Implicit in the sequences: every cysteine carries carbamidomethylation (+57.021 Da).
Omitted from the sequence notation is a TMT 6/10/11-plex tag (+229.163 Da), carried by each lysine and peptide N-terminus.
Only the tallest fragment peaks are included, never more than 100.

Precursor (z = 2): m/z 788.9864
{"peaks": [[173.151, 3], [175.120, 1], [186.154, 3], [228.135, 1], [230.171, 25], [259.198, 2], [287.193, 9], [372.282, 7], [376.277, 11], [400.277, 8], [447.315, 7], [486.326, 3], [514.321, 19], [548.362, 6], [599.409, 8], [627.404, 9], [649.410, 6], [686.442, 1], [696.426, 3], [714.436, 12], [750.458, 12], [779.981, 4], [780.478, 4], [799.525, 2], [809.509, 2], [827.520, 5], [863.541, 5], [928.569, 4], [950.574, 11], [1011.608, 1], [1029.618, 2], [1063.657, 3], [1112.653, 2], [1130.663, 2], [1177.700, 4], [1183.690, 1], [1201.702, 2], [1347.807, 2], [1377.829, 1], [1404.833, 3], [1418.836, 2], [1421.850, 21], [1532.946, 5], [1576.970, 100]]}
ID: GLNISITTTAK [99%]
Elemental formula: C64[13C]8H127N15[15N]2O21
Intensity explained: 88%
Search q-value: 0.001
Precursor neutral mass: 1575.958 Da
What each peak is:
y1 376.277
y2 447.315
y3 548.362
y4 649.410
y5 750.458
y6 863.541
y7 950.574
y8 1063.657
y9 1177.700
b1 287.193
b2 400.277
b3 514.321
b4 627.404
b5 714.436
b6 827.520
b7 928.569
b8 1029.618
b9 1130.663
b10 1201.702
b5-H2O 696.426
b6-H2O 809.509
b8-H2O 1011.608
b9-H2O 1112.653
b10-H2O 1183.690
a1 259.198
a2 372.282
a3 486.326
a4 599.409
a5 686.442
a6 799.525
p-H2O++ 779.981
p-NH3++ 780.478
p 1576.970
LN internal 228.135
whole tag 230.171

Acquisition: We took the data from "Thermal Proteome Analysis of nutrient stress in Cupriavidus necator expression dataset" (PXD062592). Sample origin: Cupriavidus necator H16. Sample details: strain: H16; material: cells. The proteins underwent trypsin digestion. MS/MS acquired on Q Exactive. Fragment m/z values are singly charged equivalents where a charge could be assigned, and as recorded otherwise.